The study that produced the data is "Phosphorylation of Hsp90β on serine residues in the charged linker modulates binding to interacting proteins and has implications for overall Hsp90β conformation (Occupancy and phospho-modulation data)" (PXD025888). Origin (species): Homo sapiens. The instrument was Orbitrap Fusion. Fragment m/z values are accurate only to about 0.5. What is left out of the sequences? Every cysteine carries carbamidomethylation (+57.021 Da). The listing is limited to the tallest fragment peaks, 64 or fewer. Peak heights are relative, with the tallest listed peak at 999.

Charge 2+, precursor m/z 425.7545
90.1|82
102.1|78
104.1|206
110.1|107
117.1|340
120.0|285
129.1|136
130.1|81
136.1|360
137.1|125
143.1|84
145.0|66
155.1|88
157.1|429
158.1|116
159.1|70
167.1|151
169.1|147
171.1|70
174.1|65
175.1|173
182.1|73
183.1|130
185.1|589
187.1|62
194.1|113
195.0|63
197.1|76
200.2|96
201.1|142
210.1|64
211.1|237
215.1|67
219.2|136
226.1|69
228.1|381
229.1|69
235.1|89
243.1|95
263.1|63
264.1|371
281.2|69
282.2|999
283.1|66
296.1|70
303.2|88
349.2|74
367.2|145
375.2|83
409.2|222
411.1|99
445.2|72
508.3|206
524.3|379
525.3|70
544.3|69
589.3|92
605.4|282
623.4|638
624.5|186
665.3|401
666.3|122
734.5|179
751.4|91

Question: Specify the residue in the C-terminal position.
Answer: R, that is, arginine.

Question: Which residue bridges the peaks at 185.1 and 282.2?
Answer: The gap is 97.1, which matches proline (P), residue mass 97.1.

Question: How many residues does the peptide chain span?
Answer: Peptide length = 7 residues.

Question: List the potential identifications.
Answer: VQVLEPR[+10.0083]
How sure: confident, 99%
Other contenders: -

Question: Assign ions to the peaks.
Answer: y1-H2O (167.1), y1 (185.1), a2 (200.2), b2-H2O (210.1), b2-NH3 (211.1), b2 (228.1), y2-H2O (264.1), y2 (282.2), y3 (411.1), y4 (524.3), y4 isotope (525.3), y5-H2O (605.4), y5 (623.4), y5 isotope (624.5), y6 (751.4)

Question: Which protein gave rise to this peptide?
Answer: Peroxisomal ATPase PEX6 (PEX6, Q13608), residues 242 to 248.

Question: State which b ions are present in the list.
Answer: b2.

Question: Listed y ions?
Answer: y1, y2, y3, y4, y5 and y6.